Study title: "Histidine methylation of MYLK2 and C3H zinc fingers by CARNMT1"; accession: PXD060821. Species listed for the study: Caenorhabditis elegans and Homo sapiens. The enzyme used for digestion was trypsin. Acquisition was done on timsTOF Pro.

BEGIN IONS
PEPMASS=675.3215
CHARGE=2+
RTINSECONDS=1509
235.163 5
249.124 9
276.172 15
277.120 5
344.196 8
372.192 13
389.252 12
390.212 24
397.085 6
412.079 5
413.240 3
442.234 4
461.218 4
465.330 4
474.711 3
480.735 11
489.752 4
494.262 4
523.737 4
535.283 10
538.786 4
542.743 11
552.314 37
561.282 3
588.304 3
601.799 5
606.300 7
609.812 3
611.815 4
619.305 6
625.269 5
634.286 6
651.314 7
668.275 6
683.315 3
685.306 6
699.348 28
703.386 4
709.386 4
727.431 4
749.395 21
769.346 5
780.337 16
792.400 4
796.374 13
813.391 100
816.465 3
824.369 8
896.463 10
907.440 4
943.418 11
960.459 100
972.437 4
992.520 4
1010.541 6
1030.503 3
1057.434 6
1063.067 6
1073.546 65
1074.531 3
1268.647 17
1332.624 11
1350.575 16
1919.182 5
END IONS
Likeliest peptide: EFLFNM(+15.99)YLTR, 90%
Precursor mass error: -14.9 ppm; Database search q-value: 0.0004; Order not fixed by the main ion series: E1-F2, T9-R10
Matched peaks:
960.459: y7
813.391: y6
1073.546: y8
552.314: y4
699.348: y5
749.395: y6-CH4SO
780.337: b6-H2O
276.172: y2
372.192: b3-H2O
796.374: y6-NH3
389.252: y3
943.418: b7-H2O
480.735: y7++
535.283: y4-NH3
896.463: y7-CH4SO
249.124: a2
651.314: b5
634.286: b5-NH3
601.799: y9-H2O++
277.120: b2